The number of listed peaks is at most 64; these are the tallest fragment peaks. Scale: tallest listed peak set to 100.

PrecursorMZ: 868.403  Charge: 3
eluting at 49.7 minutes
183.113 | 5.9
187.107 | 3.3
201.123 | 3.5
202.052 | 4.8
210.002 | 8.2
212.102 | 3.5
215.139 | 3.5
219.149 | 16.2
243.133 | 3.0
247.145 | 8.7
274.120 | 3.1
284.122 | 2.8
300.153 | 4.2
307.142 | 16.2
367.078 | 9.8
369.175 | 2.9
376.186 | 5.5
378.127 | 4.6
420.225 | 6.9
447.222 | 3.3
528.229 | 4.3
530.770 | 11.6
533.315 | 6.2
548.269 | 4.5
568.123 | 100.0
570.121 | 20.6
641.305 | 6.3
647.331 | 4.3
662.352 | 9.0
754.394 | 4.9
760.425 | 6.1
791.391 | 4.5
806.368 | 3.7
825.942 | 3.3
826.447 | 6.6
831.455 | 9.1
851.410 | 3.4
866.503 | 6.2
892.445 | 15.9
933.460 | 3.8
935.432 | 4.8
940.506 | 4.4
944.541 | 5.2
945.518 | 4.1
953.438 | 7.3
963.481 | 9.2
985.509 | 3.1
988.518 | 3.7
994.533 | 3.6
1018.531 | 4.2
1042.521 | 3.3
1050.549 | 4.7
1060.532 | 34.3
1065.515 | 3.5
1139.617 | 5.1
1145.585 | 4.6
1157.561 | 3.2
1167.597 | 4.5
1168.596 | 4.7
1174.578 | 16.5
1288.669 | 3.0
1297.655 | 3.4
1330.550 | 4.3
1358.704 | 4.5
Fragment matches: y2 +C[Carbamidomethyl]K at 307.142, y3 +I at 420.225, y4 +L at 533.315, y5 +E at 662.352, y6 +E at 791.391, y7 +T at 892.445, y8 +A at 963.481, y9 +P at 1060.532, y9(2+) at 530.770, y10 +N at 1174.578, b2 +FV at 247.145, b3 +E at 376.186, b4 +A at 447.222, b5 +T at 548.269, b8 +SGN at 806.368, b9 +F at 953.438, b12 +FDD at 1330.550, y9-18 at 1042.521, y10-17 at 1157.561, b9-18 at 935.432, a2 at 219.149, internal VEA at 300.153, internal FDD at 378.127, internal PATEE at 528.229
Candidate peptides:
- FVEATSGNFFDDVNPATEELIC[Carbamidomethyl]K: 99%
Modified residues: carbamidomethylation on C22; Molecular formula: C115H171N27O40S; Calculated mass: 2602.1897 Da; Matched intensity: 41%; Source protein: Aldehyde dehydrogenase (TGGT1_222160, S7VZX7); Residues: 18-40; Taxon: Toxoplasma gondii; Order not shown by the fragments: F1-V2, S6-N8, F10-D12, C22-K23

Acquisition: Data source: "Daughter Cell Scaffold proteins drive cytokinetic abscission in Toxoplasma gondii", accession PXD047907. The sample derives from Toxoplasma gondii GT1. Sample details: material: tachyzoites. Protein cleavage by trypsin. Acquisition instrument: Q Exactive.